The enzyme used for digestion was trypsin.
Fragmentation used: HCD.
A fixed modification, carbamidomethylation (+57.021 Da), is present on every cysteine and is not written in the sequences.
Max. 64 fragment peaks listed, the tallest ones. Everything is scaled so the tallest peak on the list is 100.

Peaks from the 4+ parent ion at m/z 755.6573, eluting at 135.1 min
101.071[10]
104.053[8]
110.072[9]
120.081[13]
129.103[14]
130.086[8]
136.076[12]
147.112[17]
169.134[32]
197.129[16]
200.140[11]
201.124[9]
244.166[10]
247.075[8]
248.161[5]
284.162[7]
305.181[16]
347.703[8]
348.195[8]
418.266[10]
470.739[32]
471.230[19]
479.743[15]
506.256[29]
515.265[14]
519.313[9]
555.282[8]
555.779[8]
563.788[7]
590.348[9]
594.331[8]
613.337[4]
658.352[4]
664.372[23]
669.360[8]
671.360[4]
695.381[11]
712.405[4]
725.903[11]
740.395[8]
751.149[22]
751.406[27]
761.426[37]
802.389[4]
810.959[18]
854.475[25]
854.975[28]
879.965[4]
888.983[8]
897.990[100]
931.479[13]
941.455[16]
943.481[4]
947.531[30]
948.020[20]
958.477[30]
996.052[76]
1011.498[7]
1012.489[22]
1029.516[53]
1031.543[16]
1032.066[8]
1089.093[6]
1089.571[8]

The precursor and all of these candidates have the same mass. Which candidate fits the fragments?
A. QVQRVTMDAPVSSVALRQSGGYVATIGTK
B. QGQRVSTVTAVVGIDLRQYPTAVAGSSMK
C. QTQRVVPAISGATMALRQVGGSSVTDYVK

A; QVQRVTMDAPVSSVALRQSGGYVATIGTK.

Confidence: high
Fragment assignments:
147.112 → y1 +K
248.161 → y2 +T
305.181 → y3 +G
418.266 → y4 +I
519.313 → y5 +T
590.348 → y6 +A
669.360 → y13^2+
725.903 → y14^2+ +L
761.426 → y15^2+ +A
810.959 → y16^2+ +V
854.475 → y17^2+ +S
897.990 → y18^2+ +S
947.531 → y19^2+ +V
996.052 → y20^2+ +P
664.372 → y20^3+
1089.093 → y22^2+ +DA
712.405 → b6
958.477 → b8 +MD
479.743 → b8^2+
1029.516 → b9 +A
515.265 → b9^2+
563.788 → b10^2+ +P
129.103 → y1-H2O
130.086 → y1-NH3
201.124 → y4-NH3^2+
888.983 → y18-H2O^2+
594.331 → b5-NH3
695.381 → b6-NH3
347.703 → b6-H2O^2+
348.195 → b6-NH3^2+
941.455 → b8-NH3
470.739 → b8-H2O^2+
471.230 → b8-NH3^2+
1011.498 → b9-H2O
1012.489 → b9-NH3
506.256 → b9-H2O^2+
555.282 → b10-NH3^2+
101.071 → a1
200.140 → a2
751.149 → p-H2O^4+
751.406 → p-NH3^4+
169.134 → internal PV-CO
197.129 → internal PV
247.075 → internal MD
284.162 → internal PVS
104.053 → M immonium
136.076 → Y immonium
555.779 → b10-NH3^2+ 13C
854.975 → y17^2+ 13C